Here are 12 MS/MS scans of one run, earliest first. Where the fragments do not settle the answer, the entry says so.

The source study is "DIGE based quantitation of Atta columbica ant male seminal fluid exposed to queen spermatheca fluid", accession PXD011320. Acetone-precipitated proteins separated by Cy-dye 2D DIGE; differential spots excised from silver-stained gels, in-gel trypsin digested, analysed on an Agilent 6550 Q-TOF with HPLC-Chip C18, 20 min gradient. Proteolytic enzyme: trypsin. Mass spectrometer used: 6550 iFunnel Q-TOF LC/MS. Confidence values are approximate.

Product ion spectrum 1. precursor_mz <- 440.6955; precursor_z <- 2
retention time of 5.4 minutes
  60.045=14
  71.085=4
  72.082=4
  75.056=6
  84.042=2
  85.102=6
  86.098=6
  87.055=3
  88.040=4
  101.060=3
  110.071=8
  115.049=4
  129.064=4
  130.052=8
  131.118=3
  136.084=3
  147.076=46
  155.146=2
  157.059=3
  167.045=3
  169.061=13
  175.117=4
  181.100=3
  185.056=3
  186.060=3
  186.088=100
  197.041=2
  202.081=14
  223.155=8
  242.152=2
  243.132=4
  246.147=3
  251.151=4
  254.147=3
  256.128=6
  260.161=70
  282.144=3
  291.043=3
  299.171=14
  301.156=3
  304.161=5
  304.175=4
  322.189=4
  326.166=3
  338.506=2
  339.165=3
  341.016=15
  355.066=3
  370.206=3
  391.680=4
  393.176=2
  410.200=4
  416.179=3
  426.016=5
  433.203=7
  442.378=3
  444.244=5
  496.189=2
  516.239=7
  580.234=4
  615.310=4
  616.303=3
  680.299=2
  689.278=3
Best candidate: SNVM(ox)EER 0.70
Fragment annotation:
- 60.045: a(1)+
- 72.082: immonium V
- 87.055: immonium N
- 175.117: y(1)+
- 185.056: b(2)-NH3+
- 202.081: b(2)+
- 301.156: b(3)+
- 304.161: y(2)+
- 416.179: y(3)-NH3+
- 433.203: y(3)+
- 516.239: y(4)-CH4SO+
- 580.234: y(4)+
- 615.310: y(5)-CH4SO+

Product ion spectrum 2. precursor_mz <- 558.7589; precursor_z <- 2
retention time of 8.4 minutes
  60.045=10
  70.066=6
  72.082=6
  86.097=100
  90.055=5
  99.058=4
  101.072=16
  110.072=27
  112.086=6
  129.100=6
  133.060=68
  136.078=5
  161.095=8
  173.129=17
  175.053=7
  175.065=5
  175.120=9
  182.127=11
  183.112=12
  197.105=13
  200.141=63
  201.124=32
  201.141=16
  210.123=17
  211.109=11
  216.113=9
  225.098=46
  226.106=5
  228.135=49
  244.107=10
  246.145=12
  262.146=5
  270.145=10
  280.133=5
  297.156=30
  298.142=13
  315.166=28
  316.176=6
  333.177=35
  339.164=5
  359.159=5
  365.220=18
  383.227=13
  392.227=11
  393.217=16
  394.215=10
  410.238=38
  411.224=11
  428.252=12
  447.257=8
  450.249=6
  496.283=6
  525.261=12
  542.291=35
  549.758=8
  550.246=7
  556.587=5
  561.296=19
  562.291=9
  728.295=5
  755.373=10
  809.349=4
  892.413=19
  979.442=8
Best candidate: HSPESEQFR 0.50
Fragment annotation:
- 60.045: immonium S
- 70.066: immonium P
- 110.072: immonium H
- 112.086: immonium R-NH3
- 175.120: y(1)+
- 197.105: a(2)+
- 225.098: b(2)+
- 450.249: y(3)+
- 549.758: p-H2O++
- 550.246: p-NH3++
- 892.413: y(7)+
- 979.442: y(8)+

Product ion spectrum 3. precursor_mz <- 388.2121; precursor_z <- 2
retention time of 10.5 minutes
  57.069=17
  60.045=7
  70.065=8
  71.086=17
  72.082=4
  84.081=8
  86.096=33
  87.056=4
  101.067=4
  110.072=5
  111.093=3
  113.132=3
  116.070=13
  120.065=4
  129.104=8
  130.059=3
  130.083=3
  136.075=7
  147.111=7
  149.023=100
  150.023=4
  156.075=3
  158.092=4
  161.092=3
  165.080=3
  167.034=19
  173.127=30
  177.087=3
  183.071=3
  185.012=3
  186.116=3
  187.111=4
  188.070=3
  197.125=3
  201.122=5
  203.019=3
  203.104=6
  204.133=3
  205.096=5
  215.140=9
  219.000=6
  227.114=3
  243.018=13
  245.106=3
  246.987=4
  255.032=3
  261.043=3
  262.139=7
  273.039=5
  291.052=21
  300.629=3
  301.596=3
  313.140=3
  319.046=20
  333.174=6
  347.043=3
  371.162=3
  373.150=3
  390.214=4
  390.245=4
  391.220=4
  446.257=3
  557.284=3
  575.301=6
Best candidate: SLEIADK 0.85
Fragment annotation:
- 60.045: a(1)+
- 84.081: immonium K-NH3
- 86.096: immonium L/I
- 130.083: y(1)-NH3+
- 147.111: y(1)+
- 173.127: a(2)+
- 201.122: b(2)+
- 262.139: y(2)+
- 333.174: y(3)+
- 446.257: y(4)+
- 557.284: y(5)-H2O+
- 575.301: y(5)+

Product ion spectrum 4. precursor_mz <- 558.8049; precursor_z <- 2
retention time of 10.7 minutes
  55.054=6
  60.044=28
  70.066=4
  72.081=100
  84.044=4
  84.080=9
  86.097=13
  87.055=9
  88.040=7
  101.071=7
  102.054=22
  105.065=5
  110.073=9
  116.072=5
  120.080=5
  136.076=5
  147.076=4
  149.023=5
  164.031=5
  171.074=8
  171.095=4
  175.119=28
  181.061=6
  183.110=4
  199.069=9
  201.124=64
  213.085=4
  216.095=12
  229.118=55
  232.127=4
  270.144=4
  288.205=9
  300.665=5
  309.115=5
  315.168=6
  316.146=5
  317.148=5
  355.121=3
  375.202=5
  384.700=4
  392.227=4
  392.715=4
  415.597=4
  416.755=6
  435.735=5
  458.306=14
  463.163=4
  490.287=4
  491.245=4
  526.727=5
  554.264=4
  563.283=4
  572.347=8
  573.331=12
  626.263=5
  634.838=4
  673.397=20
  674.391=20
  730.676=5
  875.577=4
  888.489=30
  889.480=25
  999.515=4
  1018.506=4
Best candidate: VESQTNGIIR 0.99
Fragment annotation:
- 60.044: immonium S
- 72.081: immonium V
- 84.044: immonium E-H2O
- 86.097: immonium L/I
- 87.055: immonium N
- 101.071: immonium Q
- 102.054: immonium E
- 175.119: y(1)+
- 201.124: a(2)+
- 229.118: b(2)+
- 288.205: y(2)+
- 316.146: b(3)+
- 392.227: y(7)-H2O++
- 392.715: y(7)-NH3++
- 435.735: y(8)-H2O++
- 458.306: y(4)+
- 572.347: y(5)+
- 673.397: y(6)+
- 888.489: y(8)+
- 999.515: y(9)-H2O+

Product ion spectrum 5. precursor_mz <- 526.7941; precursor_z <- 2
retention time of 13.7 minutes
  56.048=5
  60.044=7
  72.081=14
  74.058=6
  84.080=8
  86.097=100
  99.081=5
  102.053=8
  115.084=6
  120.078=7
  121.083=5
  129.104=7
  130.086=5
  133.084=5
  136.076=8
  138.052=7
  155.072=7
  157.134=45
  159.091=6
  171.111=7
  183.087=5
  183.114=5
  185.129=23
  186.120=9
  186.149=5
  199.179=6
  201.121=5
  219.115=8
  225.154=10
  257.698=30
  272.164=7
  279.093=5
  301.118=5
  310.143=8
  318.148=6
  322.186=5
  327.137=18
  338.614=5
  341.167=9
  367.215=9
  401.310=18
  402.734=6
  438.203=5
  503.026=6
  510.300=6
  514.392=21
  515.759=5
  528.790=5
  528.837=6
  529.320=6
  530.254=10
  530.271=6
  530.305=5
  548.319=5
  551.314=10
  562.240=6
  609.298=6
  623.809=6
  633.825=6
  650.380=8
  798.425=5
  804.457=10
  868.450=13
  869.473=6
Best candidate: ALAM(ox)VYLGAK 0.35
Fragment annotation:
- 72.081: immonium V
- 84.080: immonium K-NH3
- 86.097: immonium L/I
- 130.086: y(1)-NH3+
- 136.076: immonium Y
- 157.134: a(2)+
- 185.129: b(2)+
- 201.121: y(2)-NH3+
- 318.148: AM(ox)V internal
- 551.314: y(5)+
- 650.380: y(6)+
- 804.457: y(8)-CH4SO+
- 868.450: y(8)+

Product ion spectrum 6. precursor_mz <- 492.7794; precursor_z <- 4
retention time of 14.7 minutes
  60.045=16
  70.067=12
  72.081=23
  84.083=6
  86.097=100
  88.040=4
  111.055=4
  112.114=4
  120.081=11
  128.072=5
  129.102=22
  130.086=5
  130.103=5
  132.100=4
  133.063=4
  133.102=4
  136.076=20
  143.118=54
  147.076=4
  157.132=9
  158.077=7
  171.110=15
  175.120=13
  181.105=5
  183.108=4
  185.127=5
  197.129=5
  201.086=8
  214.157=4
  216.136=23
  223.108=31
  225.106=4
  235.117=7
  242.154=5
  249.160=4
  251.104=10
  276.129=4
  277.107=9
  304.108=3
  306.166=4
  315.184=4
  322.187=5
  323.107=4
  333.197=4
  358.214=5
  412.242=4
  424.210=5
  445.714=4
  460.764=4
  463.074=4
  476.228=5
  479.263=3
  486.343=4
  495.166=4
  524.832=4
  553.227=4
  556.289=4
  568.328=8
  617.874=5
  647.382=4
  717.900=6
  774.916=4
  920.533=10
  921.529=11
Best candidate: GLSYLAEVSKPHAEVVLR 0.80
Fragment annotation:
- 60.045: immonium S
- 70.067: immonium P
- 72.081: immonium V
- 86.097: immonium L/I
- 136.076: immonium Y
- 143.118: a(2)+
- 157.132: LA-CO internal
- 171.110: b(2)+
- 175.120: y(1)+
- 185.127: LA internal
- 201.086: AE internal
- 216.136: SK internal
- 223.108: SY-CO internal
- 235.117: PH internal
- 251.104: SY internal
- 412.242: y(7)++
- 460.764: y(8)++
- 486.343: y(4)+
- 568.328: y(10)++
- 617.874: y(11)++
- 717.900: y(13)++
- 920.533: y(8)+
- 921.529: y(8)+ M+1

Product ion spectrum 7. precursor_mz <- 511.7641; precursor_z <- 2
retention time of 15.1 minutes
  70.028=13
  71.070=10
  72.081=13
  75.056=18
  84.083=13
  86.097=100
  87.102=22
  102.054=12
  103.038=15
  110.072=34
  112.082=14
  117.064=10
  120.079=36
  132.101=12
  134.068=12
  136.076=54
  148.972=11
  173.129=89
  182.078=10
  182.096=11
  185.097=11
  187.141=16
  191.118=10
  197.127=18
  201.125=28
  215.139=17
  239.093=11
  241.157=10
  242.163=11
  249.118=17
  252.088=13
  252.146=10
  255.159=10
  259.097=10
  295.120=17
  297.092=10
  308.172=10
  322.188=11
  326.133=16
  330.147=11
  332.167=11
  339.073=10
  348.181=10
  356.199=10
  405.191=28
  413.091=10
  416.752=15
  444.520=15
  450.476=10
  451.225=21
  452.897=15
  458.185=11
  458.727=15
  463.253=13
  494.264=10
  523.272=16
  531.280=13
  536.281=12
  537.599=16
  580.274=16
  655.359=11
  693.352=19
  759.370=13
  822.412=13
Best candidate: SLELEEFR 0.65
Fragment annotation:
- 86.097: immonium L/I
- 102.054: immonium E
- 120.079: immonium F
- 173.129: a(2)+
- 201.125: b(2)+
- 322.188: y(2)+
- 451.225: y(3)+
- 580.274: y(4)+
- 693.352: y(5)+
- 822.412: y(6)+

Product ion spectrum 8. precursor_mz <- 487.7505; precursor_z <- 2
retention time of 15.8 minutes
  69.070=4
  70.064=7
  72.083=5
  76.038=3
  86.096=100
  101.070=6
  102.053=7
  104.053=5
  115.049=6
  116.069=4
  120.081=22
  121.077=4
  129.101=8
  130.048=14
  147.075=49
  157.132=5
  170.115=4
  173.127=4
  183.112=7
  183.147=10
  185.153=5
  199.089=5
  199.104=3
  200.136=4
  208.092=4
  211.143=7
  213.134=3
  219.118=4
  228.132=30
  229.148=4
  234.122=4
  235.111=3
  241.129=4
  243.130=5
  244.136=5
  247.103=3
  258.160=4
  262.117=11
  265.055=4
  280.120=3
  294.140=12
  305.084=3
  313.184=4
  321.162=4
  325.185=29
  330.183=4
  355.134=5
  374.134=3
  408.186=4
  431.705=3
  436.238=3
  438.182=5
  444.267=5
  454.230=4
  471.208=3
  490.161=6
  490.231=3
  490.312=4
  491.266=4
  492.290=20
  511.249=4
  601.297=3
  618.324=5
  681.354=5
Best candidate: GGLEPINFQ 0.99
Fragment annotation:
- 70.064: immonium P
- 86.096: immonium L/I
- 101.070: immonium Q
- 102.053: immonium E
- 115.049: b(2)+
- 120.081: immonium F
- 130.048: y(1)-NH3+
- 147.075: y(1)+
- 183.147: PI-CO internal
- 200.136: a(3)+
- 211.143: PI internal
- 228.132: b(3)+
- 234.122: NF-CO internal
- 262.117: NF internal
- 294.140: y(2)+
- 325.185: PIN internal
- 408.186: y(3)+
- 454.230: b(5)+
- 601.297: y(5)-NH3+
- 618.324: y(5)+
- 681.354: b(7)+

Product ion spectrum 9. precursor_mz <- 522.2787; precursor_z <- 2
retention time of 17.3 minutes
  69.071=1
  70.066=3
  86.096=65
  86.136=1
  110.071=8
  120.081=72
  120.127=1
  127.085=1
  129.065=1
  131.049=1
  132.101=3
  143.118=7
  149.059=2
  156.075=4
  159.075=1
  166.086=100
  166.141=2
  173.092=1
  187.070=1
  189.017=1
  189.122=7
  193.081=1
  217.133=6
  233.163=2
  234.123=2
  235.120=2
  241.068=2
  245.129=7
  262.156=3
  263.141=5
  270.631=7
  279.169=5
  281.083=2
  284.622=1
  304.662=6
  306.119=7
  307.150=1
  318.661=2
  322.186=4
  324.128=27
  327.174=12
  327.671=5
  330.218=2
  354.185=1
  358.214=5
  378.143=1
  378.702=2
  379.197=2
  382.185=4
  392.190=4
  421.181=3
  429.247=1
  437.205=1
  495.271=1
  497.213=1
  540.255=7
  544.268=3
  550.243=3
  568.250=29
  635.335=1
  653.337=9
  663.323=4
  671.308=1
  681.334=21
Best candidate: none found

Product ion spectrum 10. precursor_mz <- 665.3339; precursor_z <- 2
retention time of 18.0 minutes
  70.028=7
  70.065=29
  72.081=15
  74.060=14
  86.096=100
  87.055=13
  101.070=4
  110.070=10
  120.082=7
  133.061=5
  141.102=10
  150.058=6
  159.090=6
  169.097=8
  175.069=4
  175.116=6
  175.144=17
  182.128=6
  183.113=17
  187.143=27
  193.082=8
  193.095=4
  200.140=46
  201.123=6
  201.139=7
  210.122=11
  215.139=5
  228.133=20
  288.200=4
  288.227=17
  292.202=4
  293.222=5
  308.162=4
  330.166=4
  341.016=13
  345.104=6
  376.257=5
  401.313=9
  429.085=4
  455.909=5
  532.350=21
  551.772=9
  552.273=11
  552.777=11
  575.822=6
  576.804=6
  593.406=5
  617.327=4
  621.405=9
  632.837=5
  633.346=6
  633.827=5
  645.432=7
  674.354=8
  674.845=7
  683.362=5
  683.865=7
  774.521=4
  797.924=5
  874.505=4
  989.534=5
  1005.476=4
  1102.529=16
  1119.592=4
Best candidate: QVPAWMDDVLR 0.55
Fragment annotation:
- 70.065: immonium P
- 72.081: immonium V
- 86.096: immonium L/I
- 101.070: a(1)+
- 141.102: PA-CO internal
- 159.090: immonium W
- 169.097: PA internal
- 175.116: y(1)+
- 200.140: a(2)+
- 210.122: b(2)-H2O+
- 228.133: b(2)+
- 288.200: y(2)+
- 308.162: b(3)-NH3+
- 551.772: y(9)++
- 552.273: y(9)++ M+1
- 552.777: y(9)++ M+2
- 617.327: y(5)+
- 1005.476: y(8)+
- 1102.529: y(9)+

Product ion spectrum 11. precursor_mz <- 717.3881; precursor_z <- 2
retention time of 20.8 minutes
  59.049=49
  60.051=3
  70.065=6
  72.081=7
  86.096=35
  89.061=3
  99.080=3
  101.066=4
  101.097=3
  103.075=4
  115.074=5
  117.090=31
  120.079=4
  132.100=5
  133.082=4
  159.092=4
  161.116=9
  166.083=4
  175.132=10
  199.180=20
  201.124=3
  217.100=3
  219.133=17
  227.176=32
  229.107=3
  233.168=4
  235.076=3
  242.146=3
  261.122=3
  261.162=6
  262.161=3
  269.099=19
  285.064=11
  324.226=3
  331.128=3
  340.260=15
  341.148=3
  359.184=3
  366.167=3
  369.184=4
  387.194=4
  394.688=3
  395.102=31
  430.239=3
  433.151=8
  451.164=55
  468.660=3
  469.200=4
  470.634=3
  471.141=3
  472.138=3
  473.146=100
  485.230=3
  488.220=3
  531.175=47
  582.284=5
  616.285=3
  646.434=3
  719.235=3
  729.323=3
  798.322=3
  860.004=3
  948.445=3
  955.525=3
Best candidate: LLLFPNEQLM(ox)SL 0.65
Fragment annotation:
- 70.065: immonium P
- 86.096: immonium L/I
- 120.079: immonium F
- 132.100: y(1)+
- 199.180: a(2)+
- 201.124: y(2)-H2O+
- 219.133: y(2)+
- 227.176: b(2)+
- 340.260: b(3)+
- 341.148: PNE internal
- 366.167: y(3)+
- 469.200: PNEQ internal
- 582.284: PNEQL internal
- 729.323: PNEQLM(ox) internal
- 955.525: b(8)+

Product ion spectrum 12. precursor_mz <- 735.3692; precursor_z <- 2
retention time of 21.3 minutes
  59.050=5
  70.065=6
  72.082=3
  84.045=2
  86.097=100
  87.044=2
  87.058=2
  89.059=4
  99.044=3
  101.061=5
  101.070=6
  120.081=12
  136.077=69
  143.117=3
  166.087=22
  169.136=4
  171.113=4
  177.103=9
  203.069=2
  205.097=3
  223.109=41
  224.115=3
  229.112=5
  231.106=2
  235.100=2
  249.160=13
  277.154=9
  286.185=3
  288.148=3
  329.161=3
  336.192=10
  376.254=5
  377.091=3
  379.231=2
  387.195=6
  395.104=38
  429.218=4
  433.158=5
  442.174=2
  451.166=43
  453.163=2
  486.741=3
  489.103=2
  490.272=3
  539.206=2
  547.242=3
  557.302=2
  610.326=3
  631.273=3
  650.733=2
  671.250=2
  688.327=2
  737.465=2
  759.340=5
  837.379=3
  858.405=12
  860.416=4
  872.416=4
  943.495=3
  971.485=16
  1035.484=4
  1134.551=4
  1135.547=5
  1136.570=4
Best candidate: VPSLMDSQLYLGF 0.70
Fragment annotation:
- 70.065: immonium P
- 72.082: immonium V
- 84.045: immonium Q-NH3
- 86.097: immonium L/I
- 101.070: immonium Q
- 120.081: immonium F
- 136.077: immonium Y
- 143.117: LG-CO internal
- 166.087: y(1)+
- 169.136: a(2)+
- 171.113: LG internal
- 205.097: y(2)-H2O+
- 223.109: y(2)+
- 249.160: LY-CO internal
- 277.154: LY internal
- 336.192: y(3)+
- 379.231: b(4)-H2O+
- 429.218: PSLM internal
- 631.273: PSLMDS internal
- 858.405: b(8)+
- 943.495: a(9)+
- 971.485: b(9)+
- 1134.551: b(10)+
- 1135.547: b(10)+ M+1